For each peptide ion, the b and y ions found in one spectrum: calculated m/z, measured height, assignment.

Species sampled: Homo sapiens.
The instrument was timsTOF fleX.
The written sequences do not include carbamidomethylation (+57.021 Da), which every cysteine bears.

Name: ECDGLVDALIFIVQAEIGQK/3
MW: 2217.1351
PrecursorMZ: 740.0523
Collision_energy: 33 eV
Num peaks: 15
290.081 79 b2
445.277 71 y4
566.822 88 y10++
574.320 64 y5
575.213 100 b5
645.357 88 y6
674.281 56 b6
773.415 75 y7
789.308 70 b7
860.345 58 b8
872.484 81 y8
973.430 23 b9
985.568 81 y9
1086.514 42 b10
1132.636 78 y10

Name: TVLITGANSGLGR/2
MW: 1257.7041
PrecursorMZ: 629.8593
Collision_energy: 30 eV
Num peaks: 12
314.207 41 b3
427.292 28 b4
489.278 6 y5
528.339 35 b5
585.361 21 b6
603.321 44 y6
656.398 23 b7
674.358 50 y7
731.379 58 y8
832.427 100 y9
945.511 58 y10
1058.595 62 y11

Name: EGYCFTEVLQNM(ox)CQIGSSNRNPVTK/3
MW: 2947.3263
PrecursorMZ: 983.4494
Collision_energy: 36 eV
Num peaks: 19
444.282 64 y4
501.770 100 y9++
530.281 54 y10++
650.852 98 y12++
657.234 39 b5
730.867 49 y13++
758.281 55 b6
861.406 90 y15++
887.324 39 b7
925.436 94 y16++
981.978 82 y17++
986.392 33 b8
1031.512 31 y18++
1096.033 69 y19++
1099.476 37 b9
1146.557 49 y20++
1220.091 70 y21++
1227.535 59 b10
1253.033 25 b21++

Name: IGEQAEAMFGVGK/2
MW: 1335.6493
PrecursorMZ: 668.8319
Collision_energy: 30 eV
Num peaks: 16
360.224 80 y4
428.214 33 b4
499.251 29 b5
507.293 38 y5
628.294 24 b6
638.333 23 y6
699.331 13 b7
709.370 71 y7
830.371 25 b8
838.413 100 y8
909.450 51 y9
1034.461 24 b10
1037.508 39 y10
1133.530 6 b11
1166.551 7 y11
1223.573 19 y12

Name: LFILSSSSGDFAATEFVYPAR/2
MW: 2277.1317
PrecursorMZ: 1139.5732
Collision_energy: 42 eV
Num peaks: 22
246.156 54 y2
343.209 18 y3
487.328 100 b4
506.272 76 y4
574.360 70 b5
605.341 68 y5
661.392 48 b6
748.424 61 b7
752.409 55 y6
835.456 63 b8
881.452 19 y7
892.477 50 b9
982.499 11 y8
1007.504 18 b10
1053.536 77 y9
1124.573 25 y10
1154.573 48 b11
1225.610 33 b12
1271.642 48 y11
1296.647 18 b13
1397.695 13 b14
1443.690 18 y13

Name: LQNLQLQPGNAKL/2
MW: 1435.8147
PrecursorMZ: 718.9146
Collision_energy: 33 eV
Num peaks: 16
242.150 41 b2
331.234 48 y3
356.193 48 b3
469.277 55 b4
502.298 25 y5
597.336 42 b5
599.351 100 y6
710.420 41 b6
727.410 52 y7
838.478 48 b7
840.494 27 y8
935.531 41 b8
968.552 19 y9
1081.636 17 y10
1177.632 29 b11
1195.679 38 y11

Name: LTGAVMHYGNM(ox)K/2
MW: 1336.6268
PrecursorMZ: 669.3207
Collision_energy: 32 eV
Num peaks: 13
343.198 100 b4
408.191 73 y3
442.266 55 b5
465.213 53 y4
628.276 53 y5
710.365 32 b7
765.335 38 y6
873.429 39 b8
896.375 11 y7
930.450 82 b9
995.444 11 y8
1123.502 64 y10
1191.529 60 b11

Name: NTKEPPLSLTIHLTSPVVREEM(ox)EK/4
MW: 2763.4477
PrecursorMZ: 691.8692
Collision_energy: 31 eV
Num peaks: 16
344.193 78 b3
473.235 33 b4
570.288 47 b5
610.303 23 y10++
660.827 56 y11++
666.370 66 b12++
717.369 39 y12++
722.912 85 b13++
785.898 42 y13++
842.440 57 y14++
867.457 43 b8
980.541 33 b9
993.022 100 y17++
1049.564 59 y18++
1320.646 28 y11
1433.730 38 y12

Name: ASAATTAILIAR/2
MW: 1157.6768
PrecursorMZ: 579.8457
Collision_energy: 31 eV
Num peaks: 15
301.151 33 b4
359.240 22 y3
402.198 21 b5
472.324 57 y4
503.246 5 b6
574.283 15 b7
585.408 89 y5
656.445 61 y6
687.367 14 b8
757.493 100 y7
800.451 18 b9
858.541 30 y8
929.578 24 y9
1000.615 19 y10
1087.647 11 y11

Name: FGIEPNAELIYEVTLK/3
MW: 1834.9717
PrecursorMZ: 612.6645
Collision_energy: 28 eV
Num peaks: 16
361.245 62 y3
447.224 43 b4
460.313 70 y4
589.356 91 y5
658.320 22 b6
695.385 79 y12++
729.357 48 b7
752.419 57 y6
759.906 58 y13++
844.959 100 y15++
858.399 90 b8
865.503 81 y7
971.483 39 b9
978.587 25 y8
1084.567 11 b10
1107.630 51 y9